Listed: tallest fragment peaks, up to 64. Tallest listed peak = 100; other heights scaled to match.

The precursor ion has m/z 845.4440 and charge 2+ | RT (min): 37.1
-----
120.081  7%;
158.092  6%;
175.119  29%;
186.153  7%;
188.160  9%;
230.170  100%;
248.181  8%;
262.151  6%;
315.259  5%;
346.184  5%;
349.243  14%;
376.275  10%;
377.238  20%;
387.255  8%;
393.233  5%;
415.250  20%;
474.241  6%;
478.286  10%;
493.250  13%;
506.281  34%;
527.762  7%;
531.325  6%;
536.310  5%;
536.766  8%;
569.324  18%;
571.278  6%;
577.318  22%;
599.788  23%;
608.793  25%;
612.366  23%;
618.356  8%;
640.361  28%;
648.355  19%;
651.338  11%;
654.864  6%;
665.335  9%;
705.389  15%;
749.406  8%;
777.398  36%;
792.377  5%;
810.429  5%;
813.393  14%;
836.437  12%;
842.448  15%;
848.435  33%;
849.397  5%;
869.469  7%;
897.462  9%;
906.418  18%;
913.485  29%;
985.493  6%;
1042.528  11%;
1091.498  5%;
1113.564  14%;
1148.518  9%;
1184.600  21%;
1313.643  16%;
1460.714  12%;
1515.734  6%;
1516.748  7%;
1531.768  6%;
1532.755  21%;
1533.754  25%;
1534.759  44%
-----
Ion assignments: 175.12 (y1); 262.15 (y2); 531.33 (y5); 618.36 (y6); 705.39 (y7); 842.45 (y8); 913.49 (y9); 1042.53 (y10); 1113.56 (y11); 1184.60 (y12); 1313.64 (y13); 377.24 (b1); 506.28 (b2); 577.32 (b3); 648.36 (b4); 777.40 (b5); 848.44 (b6); 985.49 (b7); 493.25 (b7++); 536.77 (b8++); 608.79 (b10++); 665.34 (b11++); 158.09 (y1-NH3); 527.76 (b8-H2O++); 571.28 (b9-H2O++); 599.79 (b10-H2O++); 349.24 (a1); 478.29 (a2); 749.41 (a5); 836.44 (prec-H2O++); 120.08 (imm F); 230.17 (cleaved tag)
Rank 1: [+229.1629]-FEAAEAHSSGLVSR - 0.99
Modifications: a TMT 6/10/11-plex tag on the N-terminus
Calculated mass: 1688.8685 Da
Error: +2.9 ppm
Explained intensity: 61%
Backbone bonds with an ion: 13 of 13
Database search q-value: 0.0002

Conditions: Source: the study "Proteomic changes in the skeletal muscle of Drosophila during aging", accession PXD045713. The sample material stems from Drosophila melanogaster. Experimental condition: run type: fraction series; strain: w1118; material: thorax (skeletal muscle), male; mixed conditions: age 1 week and 8 weeks; fraction: 13. Proteins were digested with trypsin. Instrument used: Orbitrap Fusion. Fragmentation used: HCD.